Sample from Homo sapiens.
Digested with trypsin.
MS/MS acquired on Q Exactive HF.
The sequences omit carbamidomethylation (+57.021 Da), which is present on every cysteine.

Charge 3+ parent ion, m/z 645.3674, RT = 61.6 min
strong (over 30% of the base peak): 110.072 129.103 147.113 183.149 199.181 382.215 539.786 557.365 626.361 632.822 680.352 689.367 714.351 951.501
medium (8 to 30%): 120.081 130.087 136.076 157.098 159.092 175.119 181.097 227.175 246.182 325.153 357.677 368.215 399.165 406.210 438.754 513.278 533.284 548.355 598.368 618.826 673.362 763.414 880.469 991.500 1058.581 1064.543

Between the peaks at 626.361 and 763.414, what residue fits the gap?
It works out to 137.053, which fits histidine (H) (residue mass 137.059).

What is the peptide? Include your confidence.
{"NRELIHISDWLPTLVK": "99%"}

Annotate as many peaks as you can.
imm(H) at 110.072, y1-H2O at 129.103, y1-NH3 at 130.087, y1 at 147.113, imm(W) at 159.092, int LI-CO at 199.181, int LI at 227.175, y2 at 246.182, b6++ at 382.215, b7++ at 438.754, b4 at 513.278, b9++ at 539.786, y5 at 557.365, a5 at 598.368, b5 at 626.361, b10++ at 632.822, b11-H2O++ at 680.352, b11++ at 689.367, b6 at 763.414, y9 at 1058.581